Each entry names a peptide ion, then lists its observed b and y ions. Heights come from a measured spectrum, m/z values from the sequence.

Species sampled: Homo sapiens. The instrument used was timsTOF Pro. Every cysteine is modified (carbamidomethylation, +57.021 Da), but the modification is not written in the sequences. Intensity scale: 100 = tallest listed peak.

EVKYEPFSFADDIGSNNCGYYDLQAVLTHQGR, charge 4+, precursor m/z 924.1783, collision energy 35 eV
mz 357.213 intens 55 [b3],
mz 447.224 intens 87 [b7(2+)],
mz 490.740 intens 35 [b8(2+)],
mz 497.258 intens 57 [y4],
mz 520.277 intens 47 [b4],
mz 561.823 intens 47 [y10(2+)],
mz 564.274 intens 52 [b9(2+)],
mz 598.306 intens 21 [y5],
mz 599.793 intens 55 [b10(2+)],
mz 619.336 intens 17 [y11(2+)],
mz 649.319 intens 16 [b5],
mz 700.868 intens 48 [y12(2+)],
mz 714.820 intens 36 [b12(2+)],
mz 746.372 intens 26 [b6],
mz 771.362 intens 53 [b13(2+)],
mz 782.399 intens 45 [y13(2+)],
mz 799.872 intens 100 [b14(2+)],
mz 810.458 intens 30 [y7],
mz 810.910 intens 36 [y14(2+)],
mz 843.388 intens 71 [b15(2+)],
mz 881.495 intens 15 [y8],
mz 890.925 intens 39 [y15(2+)],
mz 893.440 intens 22 [b7],
mz 900.410 intens 36 [b16(2+)],
mz 947.947 intens 31 [y16(2+)],
mz 957.431 intens 37 [b17(2+)],
mz 980.472 intens 19 [b8],
mz 1004.968 intens 80 [y17(2+)],
mz 1009.554 intens 45 [y9],
mz 1048.484 intens 51 [y18(2+)],
mz 1076.995 intens 32 [y19(2+)],
mz 1237.665 intens 29 [y11],
mz 1248.564 intens 55 [y22(2+)],
mz 1284.083 intens 15 [y23(2+)],
mz 1428.632 intens 4 [b12]

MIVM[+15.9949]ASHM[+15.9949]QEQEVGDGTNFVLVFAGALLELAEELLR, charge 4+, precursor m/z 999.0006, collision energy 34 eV
mz 401.287 intens 47 [y3],
mz 530.330 intens 100 [y4],
mz 659.372 intens 72 [y5],
mz 730.409 intens 27 [y6],
mz 773.839 intens 68 [b13(2+)],
mz 802.349 intens 81 [b14(2+)],
mz 843.493 intens 57 [y7],
mz 859.863 intens 60 [b15(2+)],
mz 928.548 intens 40 [y17(2+)],
mz 933.399 intens 91 [b8],
mz 938.897 intens 53 [b17(2+)],
mz 972.536 intens 71 [y8],
mz 1085.620 intens 46 [y9],
mz 1118.987 intens 28 [b20(2+)],
mz 1198.704 intens 30 [y10],
mz 1269.741 intens 33 [y11]

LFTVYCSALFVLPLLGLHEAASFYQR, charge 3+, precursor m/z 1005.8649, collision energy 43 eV
mz 362.207 intens 69 [b3],
mz 461.276 intens 100 [b4],
mz 624.339 intens 85 [b5],
mz 696.357 intens 93 [y12(2+)],
mz 771.378 intens 37 [y6],
mz 784.370 intens 32 [b6],
mz 801.425 intens 90 [y14(2+)],
mz 842.416 intens 48 [y7],
mz 857.967 intens 66 [y15(2+)],
mz 871.402 intens 39 [b7],
mz 907.502 intens 24 [y16(2+)],
mz 942.439 intens 26 [b8],
mz 981.036 intens 43 [y17(2+)],
mz 1037.578 intens 74 [y18(2+)],
mz 1055.523 intens 46 [b9],
mz 1073.096 intens 46 [y19(2+)],
mz 1108.517 intens 34 [y9],
mz 1116.612 intens 54 [y20(2+)],
mz 1196.628 intens 79 [y21(2+)],
mz 1278.159 intens 50 [y22(2+)],
mz 1278.623 intens 49 [y11],
mz 1391.707 intens 51 [y12]